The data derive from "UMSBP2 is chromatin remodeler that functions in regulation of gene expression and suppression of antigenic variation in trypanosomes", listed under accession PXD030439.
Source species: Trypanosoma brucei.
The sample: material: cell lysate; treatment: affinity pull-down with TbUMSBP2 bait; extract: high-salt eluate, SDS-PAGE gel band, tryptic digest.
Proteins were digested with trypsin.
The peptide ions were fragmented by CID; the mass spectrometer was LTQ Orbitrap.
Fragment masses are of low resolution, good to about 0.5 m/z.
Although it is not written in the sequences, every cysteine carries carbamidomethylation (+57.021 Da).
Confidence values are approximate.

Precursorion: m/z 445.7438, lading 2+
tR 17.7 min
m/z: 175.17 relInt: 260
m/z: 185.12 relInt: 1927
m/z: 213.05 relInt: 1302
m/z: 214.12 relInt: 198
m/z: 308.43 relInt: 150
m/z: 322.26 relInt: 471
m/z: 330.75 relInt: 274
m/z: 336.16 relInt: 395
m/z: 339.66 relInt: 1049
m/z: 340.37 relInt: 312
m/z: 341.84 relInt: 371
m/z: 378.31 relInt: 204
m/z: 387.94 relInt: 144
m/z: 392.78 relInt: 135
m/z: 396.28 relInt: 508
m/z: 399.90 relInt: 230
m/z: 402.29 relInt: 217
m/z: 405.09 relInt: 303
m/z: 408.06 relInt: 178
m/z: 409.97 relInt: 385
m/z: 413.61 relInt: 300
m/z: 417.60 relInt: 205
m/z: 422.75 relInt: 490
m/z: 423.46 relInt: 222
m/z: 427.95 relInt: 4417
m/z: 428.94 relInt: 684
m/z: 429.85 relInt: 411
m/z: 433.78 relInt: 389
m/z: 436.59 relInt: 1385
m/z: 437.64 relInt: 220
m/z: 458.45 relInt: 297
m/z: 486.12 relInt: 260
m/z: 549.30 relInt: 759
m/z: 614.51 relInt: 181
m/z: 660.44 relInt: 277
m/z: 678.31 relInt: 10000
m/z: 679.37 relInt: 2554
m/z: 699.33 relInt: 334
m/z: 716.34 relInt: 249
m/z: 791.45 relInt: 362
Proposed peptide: VIEM(ox)NIR
Probability: 95%
Modified residues: oxidation on M4
Elemental formula: C37H67N11O12S
Calculated monoisotopic mass: 889.4691 Da
Bonds covered: 5 of 6
From protein: fructose-bisphosphatase (Tb09.211.0540, Q38EA4)
Residues: 40-46
Annotated peaks:
175.17  y1
185.12  a2
213.05  b2
339.66  y5^2+
396.28  y6^2+
402.29  y3
436.59  prec-H2O^2+
549.30  y4
660.44  y5-H2O
678.31  y5
679.37  y5 13C
699.33  b6-NH3
716.34  b6
791.45  y6